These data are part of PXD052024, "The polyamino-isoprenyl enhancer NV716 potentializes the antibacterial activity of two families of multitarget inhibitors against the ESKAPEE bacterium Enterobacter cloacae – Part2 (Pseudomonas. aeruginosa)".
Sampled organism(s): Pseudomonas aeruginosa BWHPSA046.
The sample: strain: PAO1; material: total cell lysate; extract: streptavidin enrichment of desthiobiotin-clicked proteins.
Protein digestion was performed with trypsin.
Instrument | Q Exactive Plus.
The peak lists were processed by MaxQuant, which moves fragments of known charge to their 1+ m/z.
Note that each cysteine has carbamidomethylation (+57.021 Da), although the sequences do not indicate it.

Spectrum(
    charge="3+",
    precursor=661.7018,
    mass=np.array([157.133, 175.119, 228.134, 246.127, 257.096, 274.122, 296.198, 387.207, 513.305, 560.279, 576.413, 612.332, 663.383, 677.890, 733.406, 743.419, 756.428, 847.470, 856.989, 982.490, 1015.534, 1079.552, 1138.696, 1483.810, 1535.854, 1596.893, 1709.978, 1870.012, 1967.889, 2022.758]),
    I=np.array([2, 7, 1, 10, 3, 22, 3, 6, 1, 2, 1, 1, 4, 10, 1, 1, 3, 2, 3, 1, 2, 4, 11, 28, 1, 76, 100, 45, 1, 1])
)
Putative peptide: ICILETDILRPELIER
Probability: 99%
Mods: only the fixed ones
Molecular formula: C87H151N23O27S
Backbone bonds with an ion: 9 of 15
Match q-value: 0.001
Measured neutral mass: 1982.084 Da
Fragment matches:
y1 175.119
a2 246.127
b2 274.122
b3 387.207
y8^2 513.305
y11^2 677.890
y12-H2O^2 733.406
y6 756.428
y9 1138.696
y12 1483.810
y13 1596.893
y14 1709.978
y15 1870.012